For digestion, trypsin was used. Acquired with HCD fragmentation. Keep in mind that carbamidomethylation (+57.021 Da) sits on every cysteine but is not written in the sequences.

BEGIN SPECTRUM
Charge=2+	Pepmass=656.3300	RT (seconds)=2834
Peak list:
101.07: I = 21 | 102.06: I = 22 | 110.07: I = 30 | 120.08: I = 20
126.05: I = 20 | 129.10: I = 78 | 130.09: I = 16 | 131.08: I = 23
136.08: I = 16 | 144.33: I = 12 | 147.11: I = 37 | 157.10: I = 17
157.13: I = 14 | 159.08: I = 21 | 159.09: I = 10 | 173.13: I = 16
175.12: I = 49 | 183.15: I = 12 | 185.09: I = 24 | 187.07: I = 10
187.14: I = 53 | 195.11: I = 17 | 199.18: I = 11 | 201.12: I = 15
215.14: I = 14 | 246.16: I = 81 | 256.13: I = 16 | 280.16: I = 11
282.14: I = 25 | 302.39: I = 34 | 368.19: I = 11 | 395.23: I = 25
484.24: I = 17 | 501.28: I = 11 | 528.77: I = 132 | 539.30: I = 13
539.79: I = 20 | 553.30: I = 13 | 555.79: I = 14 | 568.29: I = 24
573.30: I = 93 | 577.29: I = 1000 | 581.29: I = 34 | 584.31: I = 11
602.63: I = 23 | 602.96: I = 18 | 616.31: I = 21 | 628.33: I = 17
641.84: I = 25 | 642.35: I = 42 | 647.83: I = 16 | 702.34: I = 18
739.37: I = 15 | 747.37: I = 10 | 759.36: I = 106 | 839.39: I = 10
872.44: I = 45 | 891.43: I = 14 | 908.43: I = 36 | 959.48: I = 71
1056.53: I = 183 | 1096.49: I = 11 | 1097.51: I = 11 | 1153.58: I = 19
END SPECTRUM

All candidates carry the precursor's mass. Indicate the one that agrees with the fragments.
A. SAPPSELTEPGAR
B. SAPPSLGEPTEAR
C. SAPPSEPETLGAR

B

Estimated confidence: 0.99
Peaks accounted for: 102.06 -> immonium E, 131.08 -> a2, 157.10 -> internal PS-CO, 159.08 -> b2, 173.13 -> internal SL-CO, 175.12 -> y1, 185.09 -> internal PS, 187.07 -> internal GE, 195.11 -> internal PP, 201.12 -> internal SL, 246.16 -> y2, 256.13 -> b3, 282.14 -> internal PPS, 395.23 -> internal PPSL, 484.24 -> internal PSLGE, 528.77 -> y10 2+, 553.30 -> b6, 568.29 -> y11-H2O 2+, 573.30 -> y5, 577.29 -> y11 2+, 581.29 -> internal PPSLGE, 702.34 -> y6, 739.37 -> b8, 759.36 -> y7, 872.44 -> y8, 959.48 -> y9, 1056.53 -> y10, 1153.58 -> y11